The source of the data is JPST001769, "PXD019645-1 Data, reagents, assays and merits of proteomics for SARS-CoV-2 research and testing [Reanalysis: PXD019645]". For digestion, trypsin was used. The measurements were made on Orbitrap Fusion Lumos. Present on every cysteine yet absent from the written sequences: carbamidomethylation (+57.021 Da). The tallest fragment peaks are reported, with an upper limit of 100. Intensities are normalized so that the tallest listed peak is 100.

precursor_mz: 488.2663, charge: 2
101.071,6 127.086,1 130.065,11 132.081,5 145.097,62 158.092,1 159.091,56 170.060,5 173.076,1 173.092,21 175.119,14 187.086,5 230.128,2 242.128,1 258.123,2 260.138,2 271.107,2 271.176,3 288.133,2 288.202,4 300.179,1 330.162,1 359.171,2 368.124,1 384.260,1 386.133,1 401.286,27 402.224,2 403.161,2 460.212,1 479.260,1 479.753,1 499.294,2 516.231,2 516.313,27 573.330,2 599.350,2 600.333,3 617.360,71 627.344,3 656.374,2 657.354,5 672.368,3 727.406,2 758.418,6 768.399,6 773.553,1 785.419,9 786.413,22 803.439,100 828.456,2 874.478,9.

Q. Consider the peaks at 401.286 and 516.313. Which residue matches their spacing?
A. Between the peaks lies a gap of 115.027, matching aspartate (D), for which the residue mass is 115.027.

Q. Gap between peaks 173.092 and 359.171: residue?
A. The gap comes to 186.079. The residue that fits is tryptophan (W), residue mass 186.079.

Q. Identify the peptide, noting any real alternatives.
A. TAWTDLLR
Assignment confidence: 0.99

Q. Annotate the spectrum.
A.
145.097 → a2
158.092 → y1-17
159.091 → immonium W
173.092 → b2
175.119 → y1
230.128 → internal-AW-28
258.123 → internal-AW
260.138 → internal-WT-28
271.176 → y2-17
288.133 → internal-WT
288.202 → y2
300.179 → y5-18(2+)
359.171 → b3
384.260 → y3-17
401.286 → y3
402.224 → y6(2+)
403.161 → internal-WTD
479.260 → parent-18(2+)
479.753 → parent-17(2+)
516.313 → y4
599.350 → y5-18
600.333 → y5-17
617.360 → y5
786.413 → y6-17
803.439 → y6
874.478 → y7

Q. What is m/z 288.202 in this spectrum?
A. You are looking at y2 at m/z 288.202, which corresponds to the last 2 residues (LR), charge 1+.

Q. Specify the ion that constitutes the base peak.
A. The peak at m/z 803.439 is assigned to y6, which represents the last 6 residues (WTDLLR), charge 1+.

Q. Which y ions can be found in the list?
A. y1, y2, y3, y4, y5, y6 and y7.

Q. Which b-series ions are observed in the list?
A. b2 and b3.